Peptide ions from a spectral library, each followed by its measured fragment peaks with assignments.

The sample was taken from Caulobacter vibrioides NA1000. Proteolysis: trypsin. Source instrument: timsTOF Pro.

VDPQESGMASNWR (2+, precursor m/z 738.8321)
```
226.11 | 21,
312.15 | 32 b_3,
339.13 | 44,
344.17 | 25 y_2-NH3,
363.16 | 23,
417.25 | 31,
454.23 | 25,
495.17 | 25,
501.07 | 22,
509.24 | 23,
532.17 | 32,
534.66 | 27,
536.57 | 28,
539.02 | 21,
545.25 | 27 y_4-NH3,
550.22 | 51,
562.28 | 31 y_4,
565.15 | 49,
569.24 | 51,
570.26 | 32,
574.25 | 45 y_10-H2O++,
585.21 | 25,
607.78 | 34,
610.73 | 39,
614.76 | 35,
616.81 | 24,
630.26 | 32 int(PQESGM),
630.73 | 54,
633.31 | 46 y_5,
634.30 | 51,
637.64 | 27,
640.28 | 23,
641.25 | 28,
655.24 | 24,
667.25 | 29,
674.70 | 42,
677.08 | 24,
689.30 | 25 y_12++,
690.81 | 34,
709.37 | 44,
721.81 | 28,
730.34 | 55,
816.36 | 28,
821.35 | 23,
821.38 | 53 y_7,
822.37 | 66,
863.41 | 23,
885.34 | 28,
908.41 | 276 y_8,
921.37 | 20,
951.52 | 23,
992.93 | 39,
1015.38 | 20,
1037.44 | 67 y_9,
1095.57 | 30,
1113.52 | 29,
1117.53 | 22,
1149.47 | 29,
1166.51 | 23,
1244.55 | 139 y_11-H2O,
1252.56 | 25,
1262.56 | 1000 y_11,
1263.54 | 36,
1280.62 | 26
```
How sure: 99%

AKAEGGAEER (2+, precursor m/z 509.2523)
```
249.12 | 11 b_6-NH3++,
252.57 | 60,
253.16 | 15 b_3-H2O,
254.49 | 18,
270.84 | 36,
304.15 | 41,
304.16 | 267 y_2,
322.15 | 42,
328.20 | 45,
357.18 | 81,
359.84 | 24,
370.17 | 87,
378.83 | 43,
384.12 | 48,
384.17 | 35,
396.16 | 48,
398.16 | 42,
400.17 | 46,
414.63 | 63,
426.17 | 27,
441.77 | 11,
455.83 | 39,
457.79 | 33,
465.21 | 50 y_9-NH3++,
465.24 | 49,
469.21 | 36,
475.11 | 13,
475.19 | 50,
477.74 | 35,
478.73 | 76,
482.08 | 35,
485.27 | 39,
487.21 | 37 y_4-NH3,
500.25 | 39 prec-H2O++,
504.23 | 62,
511.23 | 57,
514.27 | 34 b_6,
527.21 | 34,
537.23 | 15,
538.23 | 29,
561.26 | 41 y_5,
562.26 | 53,
583.23 | 44,
586.30 | 36,
618.29 | 498 y_6,
618.31 | 58,
618.32 | 33,
620.29 | 89,
621.08 | 12,
626.37 | 21,
679.31 | 39,
714.30 | 59,
729.32 | 12 y_7-H2O,
747.21 | 14,
747.33 | 612 y_7,
747.36 | 45,
782.36 | 47,
783.34 | 46,
801.35 | 112 y_8-NH3,
818.36 | 1000 y_8,
819.69 | 35,
830.37 | 41,
946.46 | 376 y_9,
1017.50 | 832 prec
```
How sure: 99%

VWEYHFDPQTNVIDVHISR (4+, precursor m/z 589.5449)
```
226.12 | 77 int(PQ),
226.12 | 77,
258.16 | 102 a_2,
286.15 | 46,
286.16 | 52 b_2,
301.13 | 58,
315.17 | 72 int(TNV),
327.17 | 54 int(PQT),
375.24 | 132 y_3,
395.16 | 59,
415.20 | 66 b_3,
420.24 | 107 y_7++,
430.17 | 110,
431.16 | 110,
460.25 | 96 y_12+++,
491.70 | 61,
512.30 | 342 y_4,
521.72 | 63,
540.28 | 113 int(PQTNV),
544.23 | 48,
546.26 | 52,
552.24 | 64,
563.23 | 63,
569.26 | 53,
569.32 | 50,
578.25 | 53,
578.33 | 50,
594.33 | 53 y_5-NH3,
603.28 | 58,
611.36 | 454 y_5,
650.78 | 146,
675.25 | 48,
686.80 | 97,
689.87 | 88 y_12++,
690.38 | 120,
692.26 | 199,
700.79 | 50,
726.39 | 1000 y_6,
747.39 | 70 y_13++,
839.47 | 736 y_7,
849.46 | 87,
861.32 | 111,
871.36 | 104,
878.35 | 218,
899.37 | 51,
917.38 | 88,
938.56 | 102,
977.40 | 98,
977.44 | 45,
995.42 | 49,
999.40 | 68,
1052.59 | 89 y_9,
1103.46 | 169,
1114.46 | 163,
1132.47 | 153,
1153.64 | 175 y_10,
1202.52 | 116 b_9,
1263.67 | 193,
1360.71 | 151,
1417.63 | 84 b_11,
1777.90 | 115 y_15,
2051.98 | 234,
2143.95 | 69,
2239.08 | 204 y_18-NH3
```
How sure: 99%